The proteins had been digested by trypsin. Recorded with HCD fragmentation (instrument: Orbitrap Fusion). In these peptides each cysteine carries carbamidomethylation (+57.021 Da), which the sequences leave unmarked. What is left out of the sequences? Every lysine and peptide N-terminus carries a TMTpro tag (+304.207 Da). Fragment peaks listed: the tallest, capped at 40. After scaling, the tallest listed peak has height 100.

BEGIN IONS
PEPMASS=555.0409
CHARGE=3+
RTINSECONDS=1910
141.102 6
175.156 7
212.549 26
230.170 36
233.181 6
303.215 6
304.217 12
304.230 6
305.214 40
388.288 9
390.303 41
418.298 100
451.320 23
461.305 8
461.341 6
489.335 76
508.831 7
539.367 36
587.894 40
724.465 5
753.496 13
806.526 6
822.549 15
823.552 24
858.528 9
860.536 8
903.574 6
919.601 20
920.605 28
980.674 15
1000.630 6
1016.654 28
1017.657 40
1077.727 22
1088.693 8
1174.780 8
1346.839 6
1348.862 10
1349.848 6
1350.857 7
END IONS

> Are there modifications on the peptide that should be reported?
No.

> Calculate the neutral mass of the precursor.
That works out to 1662.101 Da: (m/z − 1.00728) × 3.

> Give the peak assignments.
451.320 (y(1) +K); 980.674 (y(3) +PK); 1077.727 (y(4) +P); 539.367 (y(4)^2+); 1174.780 (y(5) +P); 587.894 (y(5)^2+); 418.298 (b(1) +L); 489.335 (b(2) +A); 390.303 (a(1)); 461.341 (a(2)); 724.465 (int(PPPK)); 305.214 (tag ion)

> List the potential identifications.
1. LAPPPKK - 95%

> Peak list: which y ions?
y1, y3, y4 and y5.

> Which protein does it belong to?
Astrocytic phosphoprotein PEA-15 (Pea15, Q5U318), residues 123 to 129.

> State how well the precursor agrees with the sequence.
Referenced to the computed m/z of 555.0411, the error is -0.3 ppm.